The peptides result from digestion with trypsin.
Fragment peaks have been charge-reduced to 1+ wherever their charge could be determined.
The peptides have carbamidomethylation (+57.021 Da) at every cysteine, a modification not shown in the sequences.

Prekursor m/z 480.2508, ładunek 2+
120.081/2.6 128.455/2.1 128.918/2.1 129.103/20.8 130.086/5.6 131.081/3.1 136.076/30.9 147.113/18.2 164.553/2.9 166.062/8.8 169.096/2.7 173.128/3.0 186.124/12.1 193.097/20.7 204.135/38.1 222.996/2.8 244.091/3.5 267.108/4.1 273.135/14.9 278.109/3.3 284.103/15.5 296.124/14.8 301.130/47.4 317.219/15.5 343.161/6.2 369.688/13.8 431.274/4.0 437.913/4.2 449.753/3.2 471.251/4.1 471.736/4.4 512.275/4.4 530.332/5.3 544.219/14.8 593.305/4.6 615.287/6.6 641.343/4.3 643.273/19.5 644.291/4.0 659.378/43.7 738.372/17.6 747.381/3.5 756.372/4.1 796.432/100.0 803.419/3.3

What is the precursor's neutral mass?
It is 958.487 Da, since (m/z − 1.00728) × 2 gives that value.

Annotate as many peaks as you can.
{"y1 +K": 147.11, "y2 +G": 204.14, "y3 +L": 317.22, "y5 +NV": 530.33, "y6 +E": 659.38, "y7 +H": 796.43, "b2 +YH": 301.13, "b4 +EN": 544.22, "b6 +VL": 756.37, "y1-H2O": 129.10, "y1-NH3": 130.09, "y2-H2O": 186.12, "b6-H2O²⁺": 369.69, "a2": 273.14, "parent-H2O²⁺": 471.25, "parent-NH3²⁺": 471.74, "internal-EN": 244.09, "internal-HE": 267.11, "internal-ENV": 343.16, "immonium Y": 136.08}

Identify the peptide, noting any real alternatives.
YHENVLGK (confident, 99%)

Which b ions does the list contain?
b2, b4 and b6.

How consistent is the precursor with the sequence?
The error is -0.2 ppm relative to the theoretical m/z of 480.2509.

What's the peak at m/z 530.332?
That peak, m/z 530.332, is y5: the last 5 residues (NVLGK), charge 1+.